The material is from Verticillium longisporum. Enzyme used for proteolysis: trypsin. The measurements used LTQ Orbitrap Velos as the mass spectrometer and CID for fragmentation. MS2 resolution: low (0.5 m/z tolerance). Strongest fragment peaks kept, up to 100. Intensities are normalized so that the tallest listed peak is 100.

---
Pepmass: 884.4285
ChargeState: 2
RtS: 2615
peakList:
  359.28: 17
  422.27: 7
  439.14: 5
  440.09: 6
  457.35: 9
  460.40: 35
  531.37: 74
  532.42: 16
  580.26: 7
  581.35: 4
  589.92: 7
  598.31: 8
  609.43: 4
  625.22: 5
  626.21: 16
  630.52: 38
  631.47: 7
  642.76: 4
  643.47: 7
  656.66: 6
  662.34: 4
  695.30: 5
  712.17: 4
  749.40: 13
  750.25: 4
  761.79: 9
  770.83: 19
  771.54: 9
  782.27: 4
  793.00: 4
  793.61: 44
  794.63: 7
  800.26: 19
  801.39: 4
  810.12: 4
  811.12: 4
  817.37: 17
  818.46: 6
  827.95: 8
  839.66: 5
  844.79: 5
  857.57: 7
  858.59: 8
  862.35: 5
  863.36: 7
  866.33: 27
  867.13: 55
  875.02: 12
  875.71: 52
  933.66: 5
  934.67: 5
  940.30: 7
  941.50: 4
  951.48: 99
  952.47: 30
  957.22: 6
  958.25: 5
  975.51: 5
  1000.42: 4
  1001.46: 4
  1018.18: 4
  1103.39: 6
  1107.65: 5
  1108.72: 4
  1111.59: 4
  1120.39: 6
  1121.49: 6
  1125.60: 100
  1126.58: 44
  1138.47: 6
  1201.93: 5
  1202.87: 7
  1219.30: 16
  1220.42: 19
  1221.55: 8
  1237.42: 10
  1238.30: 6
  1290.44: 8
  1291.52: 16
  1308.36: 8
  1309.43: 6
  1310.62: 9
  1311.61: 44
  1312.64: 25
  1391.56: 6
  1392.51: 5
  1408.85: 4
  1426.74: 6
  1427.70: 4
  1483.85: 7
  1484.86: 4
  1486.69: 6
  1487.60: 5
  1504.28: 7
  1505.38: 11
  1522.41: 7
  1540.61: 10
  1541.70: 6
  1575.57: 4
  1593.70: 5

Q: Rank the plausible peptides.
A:
1. LNGGDWC[+71.0371]GTYVATIAR 90%

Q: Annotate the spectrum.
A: y3 = 359.28, b5-H2O = 439.14, b5-NH3 = 440.09, b5 = 457.35, y4 = 460.40, y5 = 531.37, y5 M+1 = 532.42, b6-H2O = 625.22, b6-NH3 = 626.21, y6 = 630.52, y6 M+1 = 631.47, b6 = 643.47, y14++ = 770.83, y7 = 793.61, y7 M+1 = 794.63, b7-NH3 = 800.26, b7-NH3 M+1 = 801.39, b7 = 817.37, b7 M+1 = 818.46, prec-H2O++ = 875.71, y9-H2O = 933.66, y9 = 951.48, y9 M+1 = 952.47, b9 = 975.51, y10-H2O = 1107.65, b10-H2O = 1120.39, y10 = 1125.60, y10 M+1 = 1126.58, b10 = 1138.47, b11-NH3 = 1220.42, b11-NH3 M+1 = 1221.55, b11 = 1237.42, b11 M+1 = 1238.30, b12-NH3 = 1291.52, b12 = 1308.36, b12 M+1 = 1309.43, y11 = 1311.61, y11 M+1 = 1312.64, b13-H2O = 1391.56, y12 = 1426.74, y12 M+1 = 1427.70, y13 = 1483.85, y13 M+1 = 1484.86, y14 = 1540.61, y14 M+1 = 1541.70, b15 = 1593.70

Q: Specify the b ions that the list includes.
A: b5, b6, b7, b9, b10, b11, b12 and b15.